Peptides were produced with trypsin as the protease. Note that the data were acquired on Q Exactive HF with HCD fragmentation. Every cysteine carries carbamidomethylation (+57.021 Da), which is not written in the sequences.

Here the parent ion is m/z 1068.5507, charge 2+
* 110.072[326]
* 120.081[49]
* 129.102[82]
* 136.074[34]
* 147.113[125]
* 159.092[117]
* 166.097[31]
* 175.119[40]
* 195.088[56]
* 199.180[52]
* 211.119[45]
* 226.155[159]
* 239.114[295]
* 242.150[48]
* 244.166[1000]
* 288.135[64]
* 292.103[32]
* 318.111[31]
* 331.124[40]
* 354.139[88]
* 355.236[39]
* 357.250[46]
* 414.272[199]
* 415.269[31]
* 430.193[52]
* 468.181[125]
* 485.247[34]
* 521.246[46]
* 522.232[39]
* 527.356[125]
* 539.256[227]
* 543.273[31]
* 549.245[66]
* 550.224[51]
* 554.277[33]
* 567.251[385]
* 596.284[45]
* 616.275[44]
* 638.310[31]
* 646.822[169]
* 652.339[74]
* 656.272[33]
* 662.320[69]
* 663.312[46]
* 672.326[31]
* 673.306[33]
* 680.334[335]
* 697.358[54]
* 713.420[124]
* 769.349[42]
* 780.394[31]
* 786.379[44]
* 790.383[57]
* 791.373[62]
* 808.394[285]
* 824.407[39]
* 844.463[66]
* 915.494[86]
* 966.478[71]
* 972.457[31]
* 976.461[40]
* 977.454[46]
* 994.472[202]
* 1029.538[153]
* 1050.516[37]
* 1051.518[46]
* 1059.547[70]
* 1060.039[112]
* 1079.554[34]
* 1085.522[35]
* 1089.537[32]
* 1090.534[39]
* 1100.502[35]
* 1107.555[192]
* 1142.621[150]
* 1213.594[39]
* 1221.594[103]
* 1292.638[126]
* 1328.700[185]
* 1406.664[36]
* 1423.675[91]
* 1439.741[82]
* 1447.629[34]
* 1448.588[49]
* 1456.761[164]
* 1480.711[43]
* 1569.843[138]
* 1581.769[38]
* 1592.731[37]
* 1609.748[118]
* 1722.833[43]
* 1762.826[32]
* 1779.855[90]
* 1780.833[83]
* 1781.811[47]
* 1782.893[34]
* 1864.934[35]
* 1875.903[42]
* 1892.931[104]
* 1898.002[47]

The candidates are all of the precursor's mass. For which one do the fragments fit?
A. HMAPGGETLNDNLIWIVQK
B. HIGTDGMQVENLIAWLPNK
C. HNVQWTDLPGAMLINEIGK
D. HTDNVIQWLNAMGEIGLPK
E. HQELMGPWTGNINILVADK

D; HTDNVIQWLNAMGEIGLPK. Number of matched b and y ions: 2 for A, 1 for B, 3 for C, 32 for D and 1 for E.

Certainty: firm, 99%
What each peak is:
110.072 → Imm-H
129.102 → y1-H2O
147.113 → y1
159.092 → Imm-W
211.119 → a2
226.155 → y2-H2O
239.114 → b2
242.150 → internal IQ
244.166 → y2
318.111 → internal MGE
331.124 → internal TDN
354.139 → b3
357.250 → y3
414.272 → y4
430.193 → internal TDNV
468.181 → b4
485.247 → internal WLNA
527.356 → y5
539.256 → a5
549.245 → b5-H2O
550.224 → b5-NH3
554.277 → b9++
567.251 → b5
638.310 → b11-NH3++
646.822 → b11++
652.339 → a6
662.320 → b6-H2O
663.312 → b6-NH3
680.334 → b6
713.420 → y7
780.394 → a7
790.383 → b7-H2O
791.373 → b7-NH3
808.394 → b7
844.463 → y8
915.494 → y9
966.478 → a8
976.461 → b8-H2O
977.454 → b8-NH3
994.472 → b8
1029.538 → y10
1059.547 → prec-H2O++
1060.039 → prec-NH3++
1089.537 → b9-H2O
1090.534 → b9-NH3
1107.555 → b9
1142.621 → y11
1221.594 → b10
1292.638 → b11
1328.700 → y12
1406.664 → b12-NH3
1423.675 → b12
1439.741 → y13-NH3
1456.761 → y13
1480.711 → b13
1569.843 → y14
1592.731 → b14-NH3
1609.748 → b14
1722.833 → b15
1762.826 → b16-NH3
1779.855 → b16
1864.934 → a17
1875.903 → b17-NH3
1892.931 → b17
1898.002 → y17